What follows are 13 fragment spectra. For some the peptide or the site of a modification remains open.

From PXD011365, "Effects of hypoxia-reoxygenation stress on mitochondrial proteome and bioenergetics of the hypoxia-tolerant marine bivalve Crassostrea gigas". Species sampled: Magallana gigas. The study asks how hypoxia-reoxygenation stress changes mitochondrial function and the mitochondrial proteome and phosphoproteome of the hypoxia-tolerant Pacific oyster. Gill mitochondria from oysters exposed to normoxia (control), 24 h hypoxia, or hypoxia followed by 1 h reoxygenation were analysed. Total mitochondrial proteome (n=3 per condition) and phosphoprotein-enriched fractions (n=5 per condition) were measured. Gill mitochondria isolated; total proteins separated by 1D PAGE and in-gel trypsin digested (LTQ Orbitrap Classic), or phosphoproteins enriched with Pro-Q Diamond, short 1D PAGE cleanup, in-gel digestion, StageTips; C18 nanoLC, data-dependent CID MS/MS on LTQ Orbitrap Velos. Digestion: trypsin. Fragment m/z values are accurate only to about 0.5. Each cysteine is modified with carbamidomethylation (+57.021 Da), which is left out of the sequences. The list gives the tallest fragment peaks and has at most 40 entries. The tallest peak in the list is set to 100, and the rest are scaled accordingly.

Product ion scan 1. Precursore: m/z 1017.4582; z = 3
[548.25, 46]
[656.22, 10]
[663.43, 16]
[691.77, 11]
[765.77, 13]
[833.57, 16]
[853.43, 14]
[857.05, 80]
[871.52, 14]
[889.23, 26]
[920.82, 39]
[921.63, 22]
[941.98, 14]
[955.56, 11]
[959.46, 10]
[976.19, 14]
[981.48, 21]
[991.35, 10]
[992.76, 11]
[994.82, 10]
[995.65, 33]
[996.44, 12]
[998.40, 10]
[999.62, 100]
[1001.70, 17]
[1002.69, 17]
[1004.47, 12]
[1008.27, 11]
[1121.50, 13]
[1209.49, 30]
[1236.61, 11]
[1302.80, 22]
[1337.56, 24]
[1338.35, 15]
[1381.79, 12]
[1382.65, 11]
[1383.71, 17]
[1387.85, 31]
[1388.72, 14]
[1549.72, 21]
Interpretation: VQSMPSDYSDVQPESYDPDFISQISSK selected as M+1
Certainty: tentative
Measured neutral mass: 3049.353 Da (M+1 peak)
Matched peaks: 1121.50 (y10), 1236.61 (y11), 857.05 (y15²⁺), 920.82 (y16²⁺), 1302.80 (y23²⁺), 995.65 (b9), 1209.49 (b11), 1337.56 (b12), 1004.47 (b18-H2O²⁺)

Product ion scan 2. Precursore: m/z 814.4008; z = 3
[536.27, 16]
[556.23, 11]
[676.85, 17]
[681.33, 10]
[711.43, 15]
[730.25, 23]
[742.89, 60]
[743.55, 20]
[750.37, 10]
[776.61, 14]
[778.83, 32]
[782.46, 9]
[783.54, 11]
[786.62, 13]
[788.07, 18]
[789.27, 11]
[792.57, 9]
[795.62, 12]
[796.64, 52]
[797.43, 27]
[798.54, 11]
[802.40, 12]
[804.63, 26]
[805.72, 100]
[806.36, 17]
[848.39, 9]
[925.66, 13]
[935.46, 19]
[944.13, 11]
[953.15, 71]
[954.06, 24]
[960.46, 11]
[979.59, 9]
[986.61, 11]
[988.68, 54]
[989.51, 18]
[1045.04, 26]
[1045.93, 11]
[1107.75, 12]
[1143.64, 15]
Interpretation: ITHLAPGVSHEKWDSTPDLEAH selected as M+1
Certainty: fairly confident
PTMs: none
Molecular formula: C108H162N30O35
Measured neutral mass: 2440.181 Da (M+1 peak)
Matched peaks: 681.33 (y6), 782.46 (y7), 953.15 (y17²⁺), 988.68 (y18²⁺), 1045.04 (y19²⁺), 742.89 (y20³⁺), 776.61 (y21³⁺), 536.27 (b5), 786.62 (b14²⁺), 986.61 (b18²⁺), 1107.75 (b20²⁺)

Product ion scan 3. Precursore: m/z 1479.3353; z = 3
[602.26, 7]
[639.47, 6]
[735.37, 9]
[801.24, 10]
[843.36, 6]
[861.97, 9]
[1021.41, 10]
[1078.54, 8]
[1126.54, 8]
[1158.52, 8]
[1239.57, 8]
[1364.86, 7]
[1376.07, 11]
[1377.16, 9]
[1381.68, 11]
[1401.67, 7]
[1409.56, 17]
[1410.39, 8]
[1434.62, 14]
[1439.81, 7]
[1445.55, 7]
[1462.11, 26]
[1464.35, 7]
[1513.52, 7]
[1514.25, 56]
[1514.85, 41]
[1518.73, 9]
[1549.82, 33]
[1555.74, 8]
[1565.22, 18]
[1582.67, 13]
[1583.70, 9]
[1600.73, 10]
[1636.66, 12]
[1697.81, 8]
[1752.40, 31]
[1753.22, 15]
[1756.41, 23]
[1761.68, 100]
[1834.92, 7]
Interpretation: YNMDNYNPPQTAPIQ[Deamidated]EEFPSGPEITEAEDPTVEEENALR
Certainty: tentative
Measured neutral mass: 4434.984 Da
Matched peaks: 602.26 (y5), 1401.67 (y12), 1021.41 (y18²⁺), 1514.25 (y27²⁺), 1549.82 (y28²⁺), 1600.73 (y29²⁺), 1761.68 (y32²⁺), 801.24 (b6), 1409.56 (b12), 1582.67 (b28²⁺), 843.36 (y7-NH3), 1752.40 (y32-H2O²⁺), 1381.68 (a12), 1410.39 (b12 iso1)

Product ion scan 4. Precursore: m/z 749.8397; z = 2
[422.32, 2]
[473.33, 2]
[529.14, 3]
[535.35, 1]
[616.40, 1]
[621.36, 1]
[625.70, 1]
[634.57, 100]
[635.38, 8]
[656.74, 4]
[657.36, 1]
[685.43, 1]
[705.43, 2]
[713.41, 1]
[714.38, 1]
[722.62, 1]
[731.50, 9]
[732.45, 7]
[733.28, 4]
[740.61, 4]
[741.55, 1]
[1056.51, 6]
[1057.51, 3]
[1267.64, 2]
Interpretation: unknown
Measured neutral mass: 1497.665 Da

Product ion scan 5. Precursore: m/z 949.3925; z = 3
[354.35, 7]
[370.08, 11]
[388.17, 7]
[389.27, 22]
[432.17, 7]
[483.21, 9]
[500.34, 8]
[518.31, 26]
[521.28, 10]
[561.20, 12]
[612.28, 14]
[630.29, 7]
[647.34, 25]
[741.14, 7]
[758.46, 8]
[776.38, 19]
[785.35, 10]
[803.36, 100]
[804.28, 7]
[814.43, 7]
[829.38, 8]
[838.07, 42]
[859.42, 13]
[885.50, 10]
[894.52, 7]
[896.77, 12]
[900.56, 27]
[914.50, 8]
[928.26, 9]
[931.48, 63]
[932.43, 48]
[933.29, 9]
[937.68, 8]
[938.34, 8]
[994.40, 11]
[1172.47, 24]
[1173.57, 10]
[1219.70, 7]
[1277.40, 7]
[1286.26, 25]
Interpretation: GRENESGESPEPTQEGN[Deamidated]EDRNEQQE
Certainty: doubtful
Lower-ranked matches: GRENESGESPEPTQEGNEDRN[Deamidated]EQQE (doubtful)
Measured neutral mass: 2845.156 Da
Matched peaks for the leading candidate: 647.34 (y5), 803.36 (y6), 1219.70 (y10), 838.07 (y14²⁺), 994.40 (y17²⁺), 859.42 (b8), 1172.47 (b11), 814.43 (b15²⁺), 1286.26 (b23²⁺), 630.29 (y5-NH3), 785.35 (y6-H2O), 928.26 (b9-H2O), 741.14 (b14-H2O²⁺), 900.56 (b17²⁺ or b24³⁺), 804.28 (y6 iso1), 1173.57 (b11 iso1)

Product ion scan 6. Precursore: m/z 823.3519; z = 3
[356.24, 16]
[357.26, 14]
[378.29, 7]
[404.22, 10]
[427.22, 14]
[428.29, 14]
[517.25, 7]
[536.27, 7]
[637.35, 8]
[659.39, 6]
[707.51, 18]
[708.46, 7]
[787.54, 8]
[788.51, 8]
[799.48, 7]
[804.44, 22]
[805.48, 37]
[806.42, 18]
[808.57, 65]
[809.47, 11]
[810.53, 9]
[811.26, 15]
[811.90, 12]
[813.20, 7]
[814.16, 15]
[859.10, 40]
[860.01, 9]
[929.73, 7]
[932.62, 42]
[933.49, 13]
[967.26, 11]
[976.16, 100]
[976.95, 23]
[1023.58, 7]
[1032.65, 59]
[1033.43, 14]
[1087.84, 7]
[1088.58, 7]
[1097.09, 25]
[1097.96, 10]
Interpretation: CNELSFTPSSEGEQEHVMEEK selected as M+1
Certainty: fairly confident
PTMs: only the fixed ones
Molecular formula: C101H155N27O41S2
Measured neutral mass: 2467.034 Da (M+1 peak)
Matched peaks: 536.27 (y4), 808.57 (y14²⁺), 859.10 (y15²⁺), 932.62 (y16²⁺), 976.16 (y17²⁺), 1032.65 (y18²⁺), 404.22 (b3), 517.25 (b4), 707.51 (y12-H2O²⁺), 799.48 (y14-H2O²⁺)

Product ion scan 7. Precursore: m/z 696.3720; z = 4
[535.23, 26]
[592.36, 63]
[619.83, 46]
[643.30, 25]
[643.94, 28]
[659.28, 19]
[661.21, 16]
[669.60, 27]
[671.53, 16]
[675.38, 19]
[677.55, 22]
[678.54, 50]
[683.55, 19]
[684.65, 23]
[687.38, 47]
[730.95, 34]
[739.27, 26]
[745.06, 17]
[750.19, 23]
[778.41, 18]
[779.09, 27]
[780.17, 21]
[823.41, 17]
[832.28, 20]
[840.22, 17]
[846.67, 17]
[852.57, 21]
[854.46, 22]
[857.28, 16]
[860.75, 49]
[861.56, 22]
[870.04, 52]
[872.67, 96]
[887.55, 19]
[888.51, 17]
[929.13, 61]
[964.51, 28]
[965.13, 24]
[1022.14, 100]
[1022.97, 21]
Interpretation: DIKPDNVLLDLTGHIVLADFGSCLR selected as M+1
Certainty: confident
PTMs: only the fixed ones
Molecular formula: C123H201N33O38S
Measured neutral mass: 2781.459 Da (M+1 peak)
Matched peaks: 535.23 (y4), 592.36 (y5), 739.27 (y6), 854.46 (y7), 887.55 (y16²⁺), 683.55 (b6), 669.60 (b12²⁺), 872.67 (b16²⁺), 929.13 (b17²⁺), 619.83 (b17³⁺), 964.51 (b18²⁺), 1022.14 (b19²⁺), 730.95 (b20³⁺), 870.04 (b24³⁺)

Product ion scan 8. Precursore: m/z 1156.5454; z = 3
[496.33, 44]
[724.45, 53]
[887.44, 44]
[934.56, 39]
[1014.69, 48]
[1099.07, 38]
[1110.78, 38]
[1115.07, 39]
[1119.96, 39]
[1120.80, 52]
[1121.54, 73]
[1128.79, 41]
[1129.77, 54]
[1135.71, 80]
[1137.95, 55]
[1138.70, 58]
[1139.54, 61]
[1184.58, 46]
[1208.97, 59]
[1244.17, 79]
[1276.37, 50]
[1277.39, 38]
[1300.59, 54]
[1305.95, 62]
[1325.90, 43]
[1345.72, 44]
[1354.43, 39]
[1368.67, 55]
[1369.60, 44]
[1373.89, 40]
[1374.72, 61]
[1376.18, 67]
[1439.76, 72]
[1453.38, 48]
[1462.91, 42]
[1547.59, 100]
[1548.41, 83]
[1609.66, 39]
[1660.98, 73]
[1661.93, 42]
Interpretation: DALNEYAYDAELAGLSYDLMNTVCGMVLQVK selected as M+1
Certainty: tentative
Measured neutral mass: 3466.614 Da (M+1 peak)
Matched peaks: 934.56 (y8), 1014.69 (y18²⁺), 1345.72 (y24²⁺), 1462.91 (y26²⁺), 1368.67 (b12), 1439.76 (b13), 1609.66 (b15), 1547.59 (b28²⁺), 1660.98 (b30²⁺), 1369.60 (b12 iso1)

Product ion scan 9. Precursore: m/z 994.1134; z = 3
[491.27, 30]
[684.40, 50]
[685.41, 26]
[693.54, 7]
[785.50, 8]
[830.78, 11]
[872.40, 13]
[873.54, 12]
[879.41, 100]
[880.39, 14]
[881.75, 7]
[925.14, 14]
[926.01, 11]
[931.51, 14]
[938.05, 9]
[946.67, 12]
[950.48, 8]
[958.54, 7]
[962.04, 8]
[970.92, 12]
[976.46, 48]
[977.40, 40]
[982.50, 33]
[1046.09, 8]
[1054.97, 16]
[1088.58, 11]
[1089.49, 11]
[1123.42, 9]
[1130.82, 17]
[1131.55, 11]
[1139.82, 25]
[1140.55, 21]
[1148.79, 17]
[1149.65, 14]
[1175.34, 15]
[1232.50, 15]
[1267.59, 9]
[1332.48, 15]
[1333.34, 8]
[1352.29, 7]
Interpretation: STQEANSQENETKDNSQTDSTPPTEIK selected as M+1
Certainty: tentative
Lower-ranked matches: STQEAN[Deamidated]SQENETKDNSQTDSTPPTEIK (doubtful); STQEANSQEN[Deamidated]ETKDNSQTDSTPPTEIK (doubtful); STQEANSQ[Deamidated]ENETKDNSQTDSTPPTEIK (doubtful)
Measured neutral mass: 2979.318 Da (M+1 peak)
Matched peaks for the leading candidate: 684.40 (y6), 785.50 (y7), 872.40 (y8), 1088.58 (y10), 881.75 (y16²⁺), 1131.55 (y20²⁺), 1175.34 (y21²⁺), 1232.50 (y22²⁺), 1267.59 (y23²⁺), 1332.48 (y24²⁺), 1089.49 (b10), 946.67 (b17²⁺), 1148.79 (b21²⁺), 958.54 (b9-NH3), 1139.82 (b21-H2O²⁺ or b21-NH3²⁺), 685.41 (y6 iso1)

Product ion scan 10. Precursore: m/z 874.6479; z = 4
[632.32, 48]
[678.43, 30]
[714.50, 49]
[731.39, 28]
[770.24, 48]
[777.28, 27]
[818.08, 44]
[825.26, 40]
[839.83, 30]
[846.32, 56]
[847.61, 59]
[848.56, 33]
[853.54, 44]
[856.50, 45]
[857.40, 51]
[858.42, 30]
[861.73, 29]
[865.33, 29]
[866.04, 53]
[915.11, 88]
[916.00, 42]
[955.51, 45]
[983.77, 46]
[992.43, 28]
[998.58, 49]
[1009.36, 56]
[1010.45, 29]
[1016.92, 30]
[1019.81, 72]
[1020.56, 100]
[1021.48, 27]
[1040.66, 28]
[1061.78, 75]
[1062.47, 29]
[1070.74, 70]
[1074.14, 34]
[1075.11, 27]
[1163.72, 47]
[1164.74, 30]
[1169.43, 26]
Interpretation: GIANNYYHHWIVDNMPITWCYDVENNQK selected as M+1
Certainty: leaning
Lower-ranked matches: GIAN[Deamidated]NYYHHWIVDNMPITWCYDVENNQK (doubtful); GIANN[Deamidated]YYHHWIVDNMPITWCYDVENNQK (doubtful)
Measured neutral mass: 3494.562 Da (M+1 peak)
Matched peaks for the leading candidate: 632.32 (y5), 731.39 (y6), 846.32 (y7), 1009.36 (y8), 1169.43 (y9), 678.43 (y10²⁺), 915.11 (b15²⁺), 1019.81 (b17²⁺), 1070.74 (b18²⁺), 1163.72 (b19²⁺), 992.43 (y8-NH3 or b24-H2O³⁺), 1010.45 (y8 iso1)

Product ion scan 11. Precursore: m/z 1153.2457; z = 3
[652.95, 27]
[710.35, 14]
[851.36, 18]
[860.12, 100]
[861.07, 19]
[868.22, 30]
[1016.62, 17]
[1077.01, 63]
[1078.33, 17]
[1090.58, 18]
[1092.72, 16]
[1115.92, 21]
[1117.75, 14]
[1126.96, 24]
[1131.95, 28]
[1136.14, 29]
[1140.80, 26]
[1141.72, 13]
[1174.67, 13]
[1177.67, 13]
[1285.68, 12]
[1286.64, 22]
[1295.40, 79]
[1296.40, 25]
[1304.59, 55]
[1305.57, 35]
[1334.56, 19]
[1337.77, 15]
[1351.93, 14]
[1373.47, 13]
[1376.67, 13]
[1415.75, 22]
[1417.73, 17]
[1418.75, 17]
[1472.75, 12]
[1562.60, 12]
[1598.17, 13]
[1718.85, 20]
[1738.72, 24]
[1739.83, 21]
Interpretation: FCDAFNIPIVTFVDVPGFLPGTNQEYGGIIR selected as M+1
Certainty: fairly confident
PTMs: only the fixed ones
Molecular formula: C161H238N38O45S
Measured neutral mass: 3456.715 Da (M+1 peak)
Matched peaks: 1304.59 (y12), 652.95 (y12²⁺), 1417.73 (y13), 1718.85 (y16), 860.12 (y16²⁺), 1016.62 (y19²⁺), 1140.80 (y21²⁺), 1295.40 (y24²⁺), 1351.93 (y25²⁺), 868.22 (b7), 1078.33 (b9), 1738.72 (b15), 1077.01 (b19²⁺), 1305.57 (y12 iso1), 1418.75 (y13 iso1), 1739.83 (b15 iso1)

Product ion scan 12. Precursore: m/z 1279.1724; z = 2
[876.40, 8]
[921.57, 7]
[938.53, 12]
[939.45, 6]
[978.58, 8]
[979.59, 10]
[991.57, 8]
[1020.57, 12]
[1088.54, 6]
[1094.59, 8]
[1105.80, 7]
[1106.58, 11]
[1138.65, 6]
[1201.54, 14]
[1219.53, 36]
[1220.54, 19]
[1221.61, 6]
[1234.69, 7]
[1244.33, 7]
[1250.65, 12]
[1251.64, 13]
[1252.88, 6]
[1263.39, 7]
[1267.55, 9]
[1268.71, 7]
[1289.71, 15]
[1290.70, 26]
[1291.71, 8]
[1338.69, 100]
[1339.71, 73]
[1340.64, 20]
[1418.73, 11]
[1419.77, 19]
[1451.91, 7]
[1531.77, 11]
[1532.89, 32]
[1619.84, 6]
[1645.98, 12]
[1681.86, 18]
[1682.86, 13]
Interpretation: LYNMNYLILEPLTPYTDILEK selected as M+1
Certainty: tentative
Lower-ranked matches: ALDTEMFNAIALELGASVYIFLR (doubtful)
Measured neutral mass: 2556.330 Da (M+1 peak)
Matched peaks for the leading candidate: 978.58 (y8), 1289.71 (y11), 1418.73 (y12), 1531.77 (y13), 1138.65 (b9), 1267.55 (b10), 1250.65 (b10-NH3), 1268.71 (b10 iso1)

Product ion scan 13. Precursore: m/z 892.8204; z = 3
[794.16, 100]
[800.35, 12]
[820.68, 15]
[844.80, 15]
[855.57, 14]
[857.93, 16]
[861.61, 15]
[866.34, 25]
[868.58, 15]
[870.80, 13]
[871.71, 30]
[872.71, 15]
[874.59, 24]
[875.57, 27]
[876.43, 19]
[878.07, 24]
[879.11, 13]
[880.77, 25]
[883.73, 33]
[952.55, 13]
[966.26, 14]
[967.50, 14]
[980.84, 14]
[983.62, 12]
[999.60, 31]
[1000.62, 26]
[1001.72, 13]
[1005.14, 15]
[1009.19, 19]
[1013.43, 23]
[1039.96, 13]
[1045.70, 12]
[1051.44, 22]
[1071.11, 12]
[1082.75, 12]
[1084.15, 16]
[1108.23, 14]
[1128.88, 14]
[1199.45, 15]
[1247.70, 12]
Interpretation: no confident match
Measured neutral mass: 2675.439 Da